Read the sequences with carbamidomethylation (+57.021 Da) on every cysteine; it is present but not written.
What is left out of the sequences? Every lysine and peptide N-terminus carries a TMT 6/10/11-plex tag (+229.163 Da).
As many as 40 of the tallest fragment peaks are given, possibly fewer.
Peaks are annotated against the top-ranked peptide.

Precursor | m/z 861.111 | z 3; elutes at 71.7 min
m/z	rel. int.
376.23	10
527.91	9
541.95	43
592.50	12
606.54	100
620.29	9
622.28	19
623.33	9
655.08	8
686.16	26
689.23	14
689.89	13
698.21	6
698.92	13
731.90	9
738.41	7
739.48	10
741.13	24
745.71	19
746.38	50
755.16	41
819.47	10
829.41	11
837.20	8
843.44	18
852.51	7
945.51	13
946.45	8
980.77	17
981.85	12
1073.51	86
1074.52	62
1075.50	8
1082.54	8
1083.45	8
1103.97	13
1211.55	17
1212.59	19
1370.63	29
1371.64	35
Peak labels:
y_1+ 376.23
y_3+ 620.29
y_7+ 1073.51
y_10+ 1370.63
y_10++ 686.16
y_15++ 980.77
b_3+ 622.28
b_6+ 945.51
b_7+ 1082.54
b_7++ 541.95
b_8+ 1211.55
b_8++ 606.54
b_9++ 655.08
b_10++ 698.21
b_11++ 755.16
y_5-H2O+ 829.41
b_10-H2O++ 689.23
b_3+ M+1 623.33
b_6+ M+1 946.45
y_7+ M+1 1074.52
Ranking:
- QTYPPEHEPSIPENLEDK, very strong, 99%
Modifications: only the fixed ones; Share of listed intensity explained: 64%; Source protein: Phosphatidylinositol 4,5-bisphosphate 3-kinase catalytic subunit beta isoform (PIK3CB, P42338); Location: 174-191; Organism: Homo sapiens

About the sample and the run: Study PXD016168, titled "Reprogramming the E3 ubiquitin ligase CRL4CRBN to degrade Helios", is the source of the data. Organism: Homo sapiens. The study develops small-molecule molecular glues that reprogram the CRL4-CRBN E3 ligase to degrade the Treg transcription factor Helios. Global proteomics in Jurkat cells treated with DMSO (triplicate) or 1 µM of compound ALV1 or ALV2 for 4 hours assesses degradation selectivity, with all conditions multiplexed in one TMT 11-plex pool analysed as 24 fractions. Conditions of this sample: run type: fraction series; strain: Jurkat; material: cells; health: T-cell acute lymphoblastic leukemia cell line; time: 4 hours; tmt channels: vehicle (DMSO) x3, ALV1 1 µM, ALV2 1 µM; fraction: 6. Digest: trypsin. MS instrument: Orbitrap Fusion Lumos | fragmentation: CID. The fragment scans are low resolution (about ±0.5 m/z).